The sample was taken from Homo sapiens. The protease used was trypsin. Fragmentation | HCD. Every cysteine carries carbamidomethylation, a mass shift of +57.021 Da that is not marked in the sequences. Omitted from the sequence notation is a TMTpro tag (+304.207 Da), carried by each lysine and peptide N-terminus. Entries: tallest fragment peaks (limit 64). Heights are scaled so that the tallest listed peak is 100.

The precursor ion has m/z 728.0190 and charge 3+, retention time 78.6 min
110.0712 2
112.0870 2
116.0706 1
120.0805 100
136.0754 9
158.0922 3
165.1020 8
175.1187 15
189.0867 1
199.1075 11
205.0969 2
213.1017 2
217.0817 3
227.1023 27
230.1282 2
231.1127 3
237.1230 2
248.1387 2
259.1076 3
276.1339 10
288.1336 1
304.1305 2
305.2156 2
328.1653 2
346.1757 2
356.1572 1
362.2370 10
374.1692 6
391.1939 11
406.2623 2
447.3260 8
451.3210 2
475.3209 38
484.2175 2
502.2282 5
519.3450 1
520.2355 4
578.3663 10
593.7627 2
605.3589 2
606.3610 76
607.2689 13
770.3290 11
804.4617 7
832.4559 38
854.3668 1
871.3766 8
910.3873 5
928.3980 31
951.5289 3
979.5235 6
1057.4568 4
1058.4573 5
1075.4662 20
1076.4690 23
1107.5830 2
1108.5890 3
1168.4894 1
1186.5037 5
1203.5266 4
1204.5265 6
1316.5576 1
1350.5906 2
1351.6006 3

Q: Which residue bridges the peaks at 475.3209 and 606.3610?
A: Here the gap is 131.0401, a match for methionine (M) with its residue mass of 131.0405.

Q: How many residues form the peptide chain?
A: Residues: 16.

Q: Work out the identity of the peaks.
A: 175.1187 [y1 +R]; 391.1939 [y3 +SE]; 520.2355 [y4 +E]; 607.2689 [y5 +S]; 770.3290 [y6 +Y]; 871.3766 [y7 +T]; 928.3980 [y8 +G]; 1075.4662 [y9 +F]; 1203.5266 [y10 +Q]; 1350.5906 [y11 +F]; 854.3668 [y14 2+ +MPE]; 362.2370 [b1 +G]; 475.3209 [b2 +L]; 606.3610 [b3 +M]; 832.4559 [b5 +PE]; 979.5235 [b6 +F]; 1107.5830 [b7 +Q]; 158.0922 [y1-NH3]; 374.1692 [y3-NH3]; 502.2282 [y4-H2O]; 910.3873 [y8-H2O]; 1057.4568 [y9-H2O]; 1186.5037 [y10-NH3]; 447.3260 [a2]; 578.3663 [a3]; 804.4617 [a5]; 951.5289 [a6]; 189.0867 [int SE-CO]; 199.1075 [int PE-CO]; 205.0969 [int FG]; 217.0817 [int SE]; 227.1023 [int PE]; 248.1387 [int FQ-CO]; 276.1339 [int FQ]; 112.0870 [immonium R-NH3]; 120.0805 [immonium F]; 136.0754 [immonium Y]; 305.2156 [intact tag]; 1058.4573 [y9-H2O 13C]; 1076.4690 [y9 13C]; 1351.6006 [y11 13C]

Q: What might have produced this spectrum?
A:
- GLMPEFQFGTYSESER - 0.99

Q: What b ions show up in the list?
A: b1, b2, b3, b5, b6 and b7.

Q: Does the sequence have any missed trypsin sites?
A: No.

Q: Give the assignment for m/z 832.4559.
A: Peak m/z 832.4559 -> b5: the first 5 residues (GLMPE), charge 1+.

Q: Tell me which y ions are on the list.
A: y1, y3, y4, y5, y6, y7, y8, y9, y10, y11 and y14.